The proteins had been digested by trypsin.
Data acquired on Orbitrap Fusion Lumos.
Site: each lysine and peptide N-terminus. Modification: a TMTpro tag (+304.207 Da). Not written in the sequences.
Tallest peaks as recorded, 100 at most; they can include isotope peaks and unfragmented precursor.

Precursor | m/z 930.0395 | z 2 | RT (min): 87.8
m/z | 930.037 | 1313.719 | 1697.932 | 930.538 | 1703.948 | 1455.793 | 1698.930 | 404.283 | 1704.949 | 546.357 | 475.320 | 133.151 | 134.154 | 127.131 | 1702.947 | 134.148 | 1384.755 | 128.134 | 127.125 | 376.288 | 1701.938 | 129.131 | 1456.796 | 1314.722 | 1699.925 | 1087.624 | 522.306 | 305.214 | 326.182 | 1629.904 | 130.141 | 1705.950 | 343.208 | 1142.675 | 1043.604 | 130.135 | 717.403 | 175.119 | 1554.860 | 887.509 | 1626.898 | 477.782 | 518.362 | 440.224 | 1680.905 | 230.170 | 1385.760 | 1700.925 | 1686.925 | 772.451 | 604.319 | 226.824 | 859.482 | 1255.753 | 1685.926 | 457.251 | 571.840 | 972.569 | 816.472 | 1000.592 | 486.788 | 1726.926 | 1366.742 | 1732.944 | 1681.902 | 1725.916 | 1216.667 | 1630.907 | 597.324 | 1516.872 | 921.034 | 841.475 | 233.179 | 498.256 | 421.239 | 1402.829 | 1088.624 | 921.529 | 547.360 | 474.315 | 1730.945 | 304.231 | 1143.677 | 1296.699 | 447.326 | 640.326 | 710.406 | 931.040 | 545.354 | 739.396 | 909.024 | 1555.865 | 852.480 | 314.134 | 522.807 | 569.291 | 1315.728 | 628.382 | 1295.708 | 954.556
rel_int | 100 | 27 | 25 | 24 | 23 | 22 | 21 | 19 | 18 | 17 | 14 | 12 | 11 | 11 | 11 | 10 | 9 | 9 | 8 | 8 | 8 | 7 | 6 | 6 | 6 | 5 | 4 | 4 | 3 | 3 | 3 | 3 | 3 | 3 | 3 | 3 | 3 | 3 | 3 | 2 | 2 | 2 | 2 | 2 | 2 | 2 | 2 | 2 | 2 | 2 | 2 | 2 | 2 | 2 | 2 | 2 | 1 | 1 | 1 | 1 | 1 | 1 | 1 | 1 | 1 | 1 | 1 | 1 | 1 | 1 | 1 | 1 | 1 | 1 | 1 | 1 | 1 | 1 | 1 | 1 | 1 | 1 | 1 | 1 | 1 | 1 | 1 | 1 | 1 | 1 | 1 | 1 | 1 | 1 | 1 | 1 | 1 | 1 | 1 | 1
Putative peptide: VAAPESLAVLFNPAR [0.99]
PTMs: only the fixed ones | Theoretical neutral mass: 1858.0637 Da | Mass error: +0.4 ppm | Matched intensity: 71% | Bond coverage: 13 of 14 | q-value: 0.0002 | Order not fixed by the main ion series: P13-A14
Ion assignments: 930.037 [prec²⁺], 1313.719 [y_12], 930.538 [prec²⁺ 13C], 1455.793 [y_14], 404.283 [b_1], 546.357 [b_3], 475.320 [b_2], 133.151 [tag reporter], 134.154 [tag reporter], 127.131 [tag reporter], 134.148 [tag reporter], 1384.755 [y_13], 128.134 [tag reporter], 127.125 [tag reporter], 376.288 [a_1], 129.131 [tag reporter], 1456.796 [y_14 13C], 1314.722 [y_12 13C], 1087.624 [y_10], 305.214 [tag ion], 326.182 [y_3-NH3], 130.141 [tag reporter], 343.208 [y_3], 1142.675 [b_9], 1043.604 [b_8], 130.135 [tag reporter], 717.403 [y_6], 175.119 [y_1], 887.509 [y_8], 518.362 [a_3], 440.224 [y_4-NH3], 1385.760 [y_13 13C], 772.451 [b_5], 604.319 [y_5], 859.482 [b_6], 1255.753 [b_10], 457.251 [y_4], 972.569 [b_7], 816.472 [y_7], 1000.592 [y_9], 1366.742 [y_13-H2O], 1216.667 [y_11], 597.324 [internal PESLAV], 1516.872 [b_12], 921.034 [prec-H2O²⁺], 841.475 [b_6-H2O], 498.256 [internal PESLA], 1402.829 [b_11], 1088.624 [y_10 13C], 921.529 [prec-H2O²⁺ 13C], 547.360 [b_3 13C], 1143.677 [b_9 13C], 1296.699 [y_12-NH3], 447.326 [a_2], 931.040 [prec²⁺ 13C2], 314.134 [internal PES], 1315.728 [y_12 13C2], 1295.708 [y_12-H2O], 954.556 [b_7-H2O]